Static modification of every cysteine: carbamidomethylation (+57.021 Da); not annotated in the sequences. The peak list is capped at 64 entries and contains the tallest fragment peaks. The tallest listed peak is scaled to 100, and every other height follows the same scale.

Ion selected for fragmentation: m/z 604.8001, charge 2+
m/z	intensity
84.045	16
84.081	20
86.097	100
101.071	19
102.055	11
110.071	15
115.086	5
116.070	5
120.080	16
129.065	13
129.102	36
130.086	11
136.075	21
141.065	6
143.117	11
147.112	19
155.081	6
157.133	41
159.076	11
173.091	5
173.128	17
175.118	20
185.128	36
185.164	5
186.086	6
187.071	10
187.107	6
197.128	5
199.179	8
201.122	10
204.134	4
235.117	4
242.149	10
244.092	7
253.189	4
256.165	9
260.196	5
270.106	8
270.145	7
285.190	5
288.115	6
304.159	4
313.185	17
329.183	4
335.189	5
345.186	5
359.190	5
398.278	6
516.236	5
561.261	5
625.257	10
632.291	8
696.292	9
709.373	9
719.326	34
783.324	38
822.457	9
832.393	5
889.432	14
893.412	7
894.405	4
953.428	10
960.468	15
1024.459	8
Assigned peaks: 175.12 = y1 +R | 625.26 = y5 | 696.29 = y6 +A | 783.32 = y7 +S | 953.43 = y9 +GI | 1024.46 = y10 +A | 185.13 = b2 +AL | 256.17 = b3 +A | 313.19 = b4 +G | 345.19 = y3-CH4SO | 561.26 = y5-CH4SO | 632.29 = y6-CH4SO | 719.33 = y7-CH4SO | 889.43 = y9-CH4SO | 960.47 = y10-CH4SO | 157.13 = a2 | 285.19 = a4 | 242.15 = int LAG | 270.11 = int ATD-H2O | 288.12 = int ATD | 86.10 = imm(L/I)
Interpretation: ALAGISATDM[+15.9949]SR - very high, 99%
Mods: oxidation on M10; Elemental formula: C48H85N15O19S; Monoisotopic mass: 1207.5867 Da; Intensity explained: 50%; Backbone bonds with an ion: 7 of 11; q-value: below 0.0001; Observed mass: 1207.586 Da

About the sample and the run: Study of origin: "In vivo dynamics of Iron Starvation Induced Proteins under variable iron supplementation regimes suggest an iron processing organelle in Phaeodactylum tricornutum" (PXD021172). Derived from Phaeodactylum tricornutum. Recorded for this sample: material: cells. The digestion used trypsin. MS instrument: Q Exactive Plus.